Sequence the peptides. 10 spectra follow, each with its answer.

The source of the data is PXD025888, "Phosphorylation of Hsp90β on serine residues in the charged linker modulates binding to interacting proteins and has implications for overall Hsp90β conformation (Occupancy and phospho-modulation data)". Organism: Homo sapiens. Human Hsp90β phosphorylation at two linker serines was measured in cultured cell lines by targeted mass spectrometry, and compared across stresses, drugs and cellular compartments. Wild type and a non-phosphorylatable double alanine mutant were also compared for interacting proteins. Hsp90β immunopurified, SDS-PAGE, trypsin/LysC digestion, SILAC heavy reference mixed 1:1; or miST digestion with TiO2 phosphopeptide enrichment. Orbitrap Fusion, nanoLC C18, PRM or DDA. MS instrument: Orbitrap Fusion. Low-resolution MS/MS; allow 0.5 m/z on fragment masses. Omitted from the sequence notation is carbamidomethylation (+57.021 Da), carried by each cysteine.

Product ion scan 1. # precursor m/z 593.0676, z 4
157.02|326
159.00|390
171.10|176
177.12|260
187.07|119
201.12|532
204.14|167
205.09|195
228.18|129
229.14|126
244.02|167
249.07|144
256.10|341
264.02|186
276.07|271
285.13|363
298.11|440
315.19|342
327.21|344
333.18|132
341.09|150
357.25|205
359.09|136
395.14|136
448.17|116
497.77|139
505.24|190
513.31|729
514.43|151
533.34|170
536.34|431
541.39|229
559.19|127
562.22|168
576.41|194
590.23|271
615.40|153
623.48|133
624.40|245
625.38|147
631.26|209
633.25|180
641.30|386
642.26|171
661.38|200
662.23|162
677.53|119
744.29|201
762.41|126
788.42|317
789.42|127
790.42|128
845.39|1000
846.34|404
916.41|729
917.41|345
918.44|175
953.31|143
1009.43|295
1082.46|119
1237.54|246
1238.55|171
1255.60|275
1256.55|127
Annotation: y2 at 256.10 | y3 at 327.21 | y4 at 513.31 | y5 at 641.30 | y6 at 788.42 | y7 at 845.39 | y8 at 916.41 | b2 at 157.02 | b3 at 285.13 | b4 at 448.17 | b11 at 1255.60 | b11-H2O at 1237.54 | W immonium at 159.00 | y4 13C at 514.43 | y5 13C at 642.26 | y6 13C at 789.42 | y7 13C at 846.34 | b11-H2O 13C at 1238.55 | b11 13C at 1256.55
Putative IDs: {"GVQYLNEIK[Label:13C(6)15N(2)]DSVVAGFQWATK[Label:13C(6)15N(2)]": "99%"}
Matched intensity: 43%
Protein: Elongation factor 2 (EEF2, P13639)
Residues: 668-688

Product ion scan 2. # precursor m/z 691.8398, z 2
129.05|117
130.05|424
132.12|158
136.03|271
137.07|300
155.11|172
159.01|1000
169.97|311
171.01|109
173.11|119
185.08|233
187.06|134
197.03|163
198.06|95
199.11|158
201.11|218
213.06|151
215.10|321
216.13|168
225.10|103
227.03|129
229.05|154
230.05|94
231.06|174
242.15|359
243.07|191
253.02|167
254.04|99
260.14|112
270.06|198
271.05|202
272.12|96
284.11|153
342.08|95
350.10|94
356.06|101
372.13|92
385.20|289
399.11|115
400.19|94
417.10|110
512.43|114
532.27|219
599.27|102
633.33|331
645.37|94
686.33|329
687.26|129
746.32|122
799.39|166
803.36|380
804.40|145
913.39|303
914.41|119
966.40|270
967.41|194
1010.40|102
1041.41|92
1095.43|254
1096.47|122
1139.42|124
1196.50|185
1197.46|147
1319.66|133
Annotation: y1 at 155.11 | y2 at 284.11 | y3 at 385.20 | y4 at 532.27 | y5 at 633.33 | y6 at 746.32 | y7 at 803.36 | y8 at 966.40 | y9 at 1095.43 | y10 at 1196.50 | b3 at 417.10 | y1-H2O at 137.07 | b2-H2O at 270.06 | b3-H2O at 399.11 | a2 at 260.14 | Y immonium at 136.03 | y7 13C at 804.40 | y8 13C at 967.41 | y9 13C at 1096.47 | y10 13C at 1197.46
Putative IDs: {"WTEYGLTFTEK[Label:13C(6)15N(2)]": "99%"}
Matched intensity: 34%
Protein: Non-selective voltage-gated ion channel VDAC1 (VDAC1, P21796)
Residues: 64-74

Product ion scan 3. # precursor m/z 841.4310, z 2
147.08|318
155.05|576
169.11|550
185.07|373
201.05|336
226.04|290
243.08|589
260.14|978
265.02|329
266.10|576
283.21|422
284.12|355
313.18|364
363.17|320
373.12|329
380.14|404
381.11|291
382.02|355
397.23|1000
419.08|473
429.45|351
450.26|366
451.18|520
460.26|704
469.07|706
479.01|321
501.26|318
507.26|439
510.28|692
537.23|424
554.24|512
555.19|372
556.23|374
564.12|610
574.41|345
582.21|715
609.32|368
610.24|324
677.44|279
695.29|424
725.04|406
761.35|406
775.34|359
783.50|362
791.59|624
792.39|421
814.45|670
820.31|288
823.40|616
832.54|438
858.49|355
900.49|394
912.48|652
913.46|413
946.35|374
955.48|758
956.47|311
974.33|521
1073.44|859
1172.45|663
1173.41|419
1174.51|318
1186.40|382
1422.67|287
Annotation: y1 at 155.05 | y2 at 283.21 | y3 at 397.23 | y4 at 510.28 | y5 at 609.32 | y8 at 912.48 | y13 at 1422.67 | b2 at 260.14 | b9 at 974.33 | b10 at 1073.44 | b11 at 1172.45 | prec-H2O 2+ at 832.54 | y8 13C at 913.46 | b11 13C at 1173.41
Putative IDs: {"VCGDSDK[Label:13C(6)15N(2)]GFVVINQK[Label:13C(6)15N(2)]": "99%"}
Matched intensity: 28%
Protein: T-complex protein 1 subunit zeta (CCT6A, P40227)
Residues: 281-295

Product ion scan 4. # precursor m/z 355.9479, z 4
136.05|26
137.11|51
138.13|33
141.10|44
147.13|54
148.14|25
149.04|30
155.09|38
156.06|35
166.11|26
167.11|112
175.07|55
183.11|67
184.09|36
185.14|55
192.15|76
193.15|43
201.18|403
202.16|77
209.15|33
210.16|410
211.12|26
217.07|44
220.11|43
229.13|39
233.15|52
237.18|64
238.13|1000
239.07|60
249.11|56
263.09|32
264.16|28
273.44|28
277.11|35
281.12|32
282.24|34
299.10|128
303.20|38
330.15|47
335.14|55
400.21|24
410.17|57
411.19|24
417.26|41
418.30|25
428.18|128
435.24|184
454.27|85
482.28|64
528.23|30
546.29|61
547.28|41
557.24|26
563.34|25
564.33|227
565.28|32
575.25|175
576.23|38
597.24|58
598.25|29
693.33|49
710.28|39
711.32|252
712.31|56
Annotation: y1 at 155.09 | y3 at 435.24 | y4 at 564.33 | y5 at 711.32 | b2 at 238.13 | b3 at 335.14 | b4 at 482.28 | b5 at 597.24 | b5 2+ at 299.10 | b6 at 710.28 | y4-H2O at 546.29 | b2-H2O at 220.11 | a2 at 210.16 | a4 at 454.27 | y4 13C at 565.28 | b5 13C at 598.25 | y5 13C at 712.31
Putative IDs: {"R[Label:13C(6)15N(4)]APFDLFENR[Label:13C(6)15N(4)]K[Label:13C(6)15N(2)]": "99%"}
Matched intensity: 52%
Protein: Heat shock protein HSP 90-alpha (HSP90AA1, P07900)
Residues: 346-356

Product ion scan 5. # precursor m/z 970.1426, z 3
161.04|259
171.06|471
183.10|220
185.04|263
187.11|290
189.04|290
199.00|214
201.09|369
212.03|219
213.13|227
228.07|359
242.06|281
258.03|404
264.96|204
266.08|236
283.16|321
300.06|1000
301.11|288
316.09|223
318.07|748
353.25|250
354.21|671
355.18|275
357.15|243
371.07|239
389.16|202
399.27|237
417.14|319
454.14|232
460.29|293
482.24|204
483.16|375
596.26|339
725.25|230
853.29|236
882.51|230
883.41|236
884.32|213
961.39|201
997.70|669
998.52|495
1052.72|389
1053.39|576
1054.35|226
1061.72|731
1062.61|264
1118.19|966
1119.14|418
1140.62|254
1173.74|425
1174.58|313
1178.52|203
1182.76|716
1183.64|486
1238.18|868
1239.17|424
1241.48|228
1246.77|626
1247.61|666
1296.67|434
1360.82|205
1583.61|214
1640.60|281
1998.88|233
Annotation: y2 at 283.16 | y3 at 354.21 | y4 at 483.16 | y4 2+ at 242.06 | y5 at 596.26 | y6 at 725.25 | y7 at 853.29 | y9 at 1053.39 | y10 at 1140.62 | y11 at 1241.48 | y15 2+ at 883.41 | y17 2+ at 997.70 | y18 2+ at 1061.72 | y19 2+ at 1118.19 | y20 2+ at 1182.76 | y21 2+ at 1246.77 | y23 2+ at 1360.82 | b2 at 189.04 | b3 at 318.07 | b4 at 417.14 | y2-NH3 at 266.08 | b2-H2O at 171.06 | b3-H2O at 300.06 | a2 at 161.04 | a4 at 389.16 | y9 13C at 1054.35
Putative IDs: {"TSEVQELQNDLDR[Label:13C(6)15N(4)]ETSSLQELEAQK[Label:13C(6)15N(2)]": "99%"}
Matched intensity: 49%
Protein: Epidermal growth factor receptor substrate 15-like 1 (EPS15L1, Q9UBC2)
Residues: 418-442

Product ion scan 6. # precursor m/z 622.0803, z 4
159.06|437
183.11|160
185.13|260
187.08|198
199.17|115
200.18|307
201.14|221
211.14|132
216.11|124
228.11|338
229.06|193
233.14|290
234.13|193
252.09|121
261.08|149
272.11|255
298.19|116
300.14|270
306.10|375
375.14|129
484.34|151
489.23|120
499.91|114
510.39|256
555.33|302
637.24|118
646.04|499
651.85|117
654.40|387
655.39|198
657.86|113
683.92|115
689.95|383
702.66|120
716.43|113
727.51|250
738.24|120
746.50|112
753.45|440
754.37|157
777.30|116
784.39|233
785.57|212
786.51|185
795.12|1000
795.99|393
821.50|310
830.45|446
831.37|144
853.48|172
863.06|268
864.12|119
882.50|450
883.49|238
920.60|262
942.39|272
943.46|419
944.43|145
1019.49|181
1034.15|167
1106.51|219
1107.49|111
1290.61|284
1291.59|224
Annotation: y1 at 185.13 | y2 at 298.19 | y3 at 484.34 | y4 at 555.33 | y5 at 654.40 | y6 at 753.45 | y7 at 882.50 | y8 at 1019.49 | y8 2+ at 510.39 | y9 at 1106.51 | y11 at 1290.61 | y11 2+ at 646.04 | y13 2+ at 746.50 | y14 2+ at 795.12 | y15 2+ at 863.06 | y16 2+ at 920.60 | y17 3+ at 651.85 | y18 2+ at 1034.15 | y18 3+ at 689.95 | y19 3+ at 727.51 | b3 at 306.10 | y5 13C at 655.39 | y6 13C at 754.37 | y7 13C at 883.49 | y9 13C at 1107.49 | y11 13C at 1291.59
Putative IDs: {"TGFINLDK[Label:13C(6)15N(2)]PSNPSSHEVVAWIR[Label:13C(6)15N(4)]": "99%"}
Matched intensity: 49%
Protein: H/ACA ribonucleoprotein complex subunit DKC1 (DKC1, O60832)
Residues: 89-110

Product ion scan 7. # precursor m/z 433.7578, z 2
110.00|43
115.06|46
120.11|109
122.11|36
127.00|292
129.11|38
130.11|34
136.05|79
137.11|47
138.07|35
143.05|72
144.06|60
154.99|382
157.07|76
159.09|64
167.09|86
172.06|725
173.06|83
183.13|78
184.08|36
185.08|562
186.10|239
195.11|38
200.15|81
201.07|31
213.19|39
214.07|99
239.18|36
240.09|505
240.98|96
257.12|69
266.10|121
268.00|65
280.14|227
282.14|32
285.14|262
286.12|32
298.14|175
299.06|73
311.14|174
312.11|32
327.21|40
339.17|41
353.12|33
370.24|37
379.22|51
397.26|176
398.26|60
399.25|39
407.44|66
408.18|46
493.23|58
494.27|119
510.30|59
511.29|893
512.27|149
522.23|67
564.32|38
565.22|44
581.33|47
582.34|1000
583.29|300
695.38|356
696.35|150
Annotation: y1 at 185.08 | y2 at 298.14 | y3 at 397.26 | y4 at 511.29 | y5 at 582.34 | y6 at 695.38 | b2 at 172.06 | b3 at 285.14 | y1-H2O at 167.09 | y2-H2O at 280.14 | y3-H2O at 379.22 | y4-NH3 at 494.27 | y5-H2O at 564.32 | b2-NH3 at 154.99 | b3-NH3 at 268.00 | b4-NH3 at 339.17 | a3 at 257.12 | y3 13C at 398.26 | y4 13C at 512.27 | y5 13C at 583.29 | y6 13C at 696.35
Putative IDs: {"GNLANVIR[Label:13C(6)15N(4)]": "99%"}
Matched intensity: 63%

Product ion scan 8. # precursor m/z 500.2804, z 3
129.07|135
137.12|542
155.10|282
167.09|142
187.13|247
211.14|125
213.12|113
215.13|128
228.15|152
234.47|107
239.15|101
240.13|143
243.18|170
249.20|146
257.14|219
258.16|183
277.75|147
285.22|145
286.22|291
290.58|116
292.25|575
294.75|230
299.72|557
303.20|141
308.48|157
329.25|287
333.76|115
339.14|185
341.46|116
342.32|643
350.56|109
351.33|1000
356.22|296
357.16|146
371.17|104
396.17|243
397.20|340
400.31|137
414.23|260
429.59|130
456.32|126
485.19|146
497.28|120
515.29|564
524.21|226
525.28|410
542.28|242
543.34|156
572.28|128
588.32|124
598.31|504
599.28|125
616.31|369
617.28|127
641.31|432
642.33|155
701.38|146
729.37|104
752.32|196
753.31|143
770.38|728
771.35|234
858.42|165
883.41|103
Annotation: y1 at 155.10 | y3 at 414.23 | y4 at 542.28 | y5 at 641.31 | y6 at 770.38 | y7 at 883.41 | b2 at 303.20 | b3 at 400.31 | b4 at 515.29 | b5 at 616.31 | b6 at 729.37 | b7 at 858.42 | y1-H2O at 137.12 | y3-H2O at 396.17 | y3-NH3 at 397.20 | y4-NH3 at 525.28 | b2-H2O at 285.22 | b4-H2O at 497.28 | a5 at 588.32 | y2 or b2-NH3 at 286.22 | b5-H2O or b10-H2O 2+ at 598.31 | b5 13C at 617.28 | y5 13C at 642.33 | y6 13C at 771.35
Putative IDs: {"R[Label:13C(6)15N(4)]K[Label:13C(6)15N(2)]PDTIEVQQMK[Label:13C(6)15N(2)]": "99%"}
Matched intensity: 45%

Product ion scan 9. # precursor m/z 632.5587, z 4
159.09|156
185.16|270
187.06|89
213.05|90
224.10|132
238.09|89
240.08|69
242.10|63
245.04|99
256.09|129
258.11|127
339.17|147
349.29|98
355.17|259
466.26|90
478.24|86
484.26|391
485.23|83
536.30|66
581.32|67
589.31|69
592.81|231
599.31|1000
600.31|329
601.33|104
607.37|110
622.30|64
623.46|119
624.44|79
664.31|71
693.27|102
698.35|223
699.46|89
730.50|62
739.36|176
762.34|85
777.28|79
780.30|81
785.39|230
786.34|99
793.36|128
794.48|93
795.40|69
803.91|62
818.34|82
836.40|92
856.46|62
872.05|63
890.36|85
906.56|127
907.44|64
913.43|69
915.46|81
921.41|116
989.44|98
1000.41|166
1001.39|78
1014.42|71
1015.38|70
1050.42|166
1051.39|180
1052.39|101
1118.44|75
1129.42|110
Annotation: y1 at 185.16 | y2 at 256.09 | y3 at 355.17 | y4 at 484.26 | y5 at 599.31 | y6 at 698.35 | y7 at 785.39 | y8 at 856.46 | y9 at 913.43 | y10 at 1000.41 | y11 at 1129.42 | y14 2+ at 739.36 | y15 2+ at 803.91 | b2 at 224.10 | b6 at 536.30 | b7 at 607.37 | b8 at 664.31 | b9 at 793.36 | b10 at 921.41 | b11 at 1050.42 | b17 2+ at 836.40 | b18 2+ at 872.05 | b19 2+ at 915.46 | y2-H2O at 238.09 | y4-H2O at 466.26 | y5-H2O at 581.32 | y14-H2O 2+ at 730.50 | b7-H2O at 589.31 | b19-H2O 2+ at 906.56 | y4 13C at 485.23 | y5 13C at 600.31 | y6 13C at 699.46 | y7 13C at 786.34 | y10 13C at 1001.39
Putative IDs: {"SK[Label:13C(6)15N(2)]GPSAAGEQEPDK[Label:13C(6)15N(2)]ESGASVDEVAR[Label:13C(6)15N(4)]": "99%"}
Matched intensity: 64%
Protein: Methionine aminopeptidase 2 (METAP2, P50579)
Residues: 45-69

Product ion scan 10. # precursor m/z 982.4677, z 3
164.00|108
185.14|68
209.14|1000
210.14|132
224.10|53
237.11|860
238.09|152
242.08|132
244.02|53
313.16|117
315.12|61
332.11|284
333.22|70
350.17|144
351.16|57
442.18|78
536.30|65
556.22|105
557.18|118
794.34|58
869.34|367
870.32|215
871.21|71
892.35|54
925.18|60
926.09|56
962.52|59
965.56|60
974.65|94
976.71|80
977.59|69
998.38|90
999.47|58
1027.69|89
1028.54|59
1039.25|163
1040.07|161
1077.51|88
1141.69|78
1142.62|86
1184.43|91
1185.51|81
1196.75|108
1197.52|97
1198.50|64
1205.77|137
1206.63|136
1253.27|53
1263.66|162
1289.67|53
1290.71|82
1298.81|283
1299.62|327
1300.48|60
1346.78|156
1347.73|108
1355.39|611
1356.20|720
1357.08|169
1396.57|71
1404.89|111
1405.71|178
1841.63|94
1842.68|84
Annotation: y2 at 242.08 | y3 at 313.16 | y4 at 442.18 | y5 at 556.22 | y8 at 869.34 | y9 at 998.38 | y11 at 1184.43 | y18 2+ at 1027.69 | y20 2+ at 1141.69 | y21 2+ at 1205.77 | y23 2+ at 1298.81 | y24 2+ at 1355.39 | y25 2+ at 1404.89 | b2 at 237.11 | b3 at 350.17 | b5 at 536.30 | b8 at 892.35 | b17 2+ at 974.65 | b18 2+ at 1039.25 | y2-H2O at 224.10 | y21-H2O 2+ at 1196.75 | y23-H2O 2+ at 1289.67 | b3-H2O at 332.11 | b17-H2O 2+ at 965.56 | a2 at 209.14 | prec-H2O 3+ at 976.71 | y8 13C at 870.32 | y9 13C at 999.47 | y11 13C at 1185.51
Putative IDs: {"HVIADQEVMETNR[Label:13C(6)15N(4)]VESVEPSENEASK[Label:13C(6)15N(2)]": "99%"}
Matched intensity: 58%
Protein: Pinin (PNN, Q9H307)
Residues: 398-423